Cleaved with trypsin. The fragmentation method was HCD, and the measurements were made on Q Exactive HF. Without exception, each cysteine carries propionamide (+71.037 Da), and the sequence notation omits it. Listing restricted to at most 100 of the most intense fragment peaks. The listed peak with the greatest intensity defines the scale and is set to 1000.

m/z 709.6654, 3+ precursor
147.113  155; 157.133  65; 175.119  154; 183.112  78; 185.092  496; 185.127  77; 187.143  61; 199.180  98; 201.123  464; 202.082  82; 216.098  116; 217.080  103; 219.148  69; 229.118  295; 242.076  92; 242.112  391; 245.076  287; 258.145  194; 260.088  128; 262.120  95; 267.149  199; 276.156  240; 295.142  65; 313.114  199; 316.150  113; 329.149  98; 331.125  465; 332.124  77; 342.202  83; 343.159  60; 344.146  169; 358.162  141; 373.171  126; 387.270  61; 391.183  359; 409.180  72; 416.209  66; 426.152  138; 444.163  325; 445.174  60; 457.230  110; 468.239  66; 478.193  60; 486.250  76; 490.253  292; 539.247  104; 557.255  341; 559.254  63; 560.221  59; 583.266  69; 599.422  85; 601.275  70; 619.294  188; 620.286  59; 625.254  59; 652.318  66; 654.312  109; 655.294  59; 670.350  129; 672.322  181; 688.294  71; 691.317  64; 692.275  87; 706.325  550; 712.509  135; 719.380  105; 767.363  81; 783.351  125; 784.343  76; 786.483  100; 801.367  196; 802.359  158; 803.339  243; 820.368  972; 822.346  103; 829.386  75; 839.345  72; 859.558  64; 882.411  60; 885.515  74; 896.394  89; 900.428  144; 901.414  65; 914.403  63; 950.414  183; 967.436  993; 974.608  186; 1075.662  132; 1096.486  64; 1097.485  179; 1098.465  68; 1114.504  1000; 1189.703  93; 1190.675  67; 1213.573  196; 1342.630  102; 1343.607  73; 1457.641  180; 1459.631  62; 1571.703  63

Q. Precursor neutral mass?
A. From (m/z − 1.00728) × 3 we get 2125.974 Da.

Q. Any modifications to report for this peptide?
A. Yes. To be listed: acetylation on the N-terminus.

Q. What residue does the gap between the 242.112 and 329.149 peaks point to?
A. Subtraction gives 87.037, which matches the residue mass of serine (S) (87.032).

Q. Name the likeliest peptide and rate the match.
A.
1. [+42.0106]-AAGSDLLDEVFFNSEVDEK (confidence 99%)

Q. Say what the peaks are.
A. y1 = 147.11, y2 = 276.16, y3 = 391.18, y4 = 490.25, y5 = 619.29, y6 = 706.33, y7 = 820.37, y8 = 967.44, y9 = 1114.50, y10 = 1213.57, y11 = 1342.63, y12 = 1457.64, b2 = 185.09, b3 = 242.11, b4 = 329.15, b6 = 557.26, b9 = 914.40, y2-H2O = 258.15, y3-H2O = 373.17, y5-H2O = 601.28, y7-H2O = 802.36, y7-NH3 = 803.34, y8-NH3 = 950.41, y9-H2O = 1096.49, y9-NH3 = 1097.49, b6-H2O = 539.25, b8-H2O = 767.36, b9-H2O = 896.39, internal DL-CO = 201.12, internal NS = 202.08, internal AGS = 216.10, internal SE = 217.08, internal DL = 229.12, internal GSD-H2O = 242.08, internal DE = 245.08, internal GSD = 260.09, internal FN = 262.12, internal FF-CO = 267.15, internal FF = 295.14, internal NSE-H2O = 313.11, internal SDL = 316.15, internal NSE = 331.13, internal DLL = 342.20, internal DEV = 344.15, internal LDE = 358.16, internal DLLD = 457.23, internal FNSE = 478.19

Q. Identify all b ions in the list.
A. b2, b3, b4, b6 and b9.

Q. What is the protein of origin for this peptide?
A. Transcription initiation factor TFIID subunit 4 (TAF4, O00268), residues 2 to 20.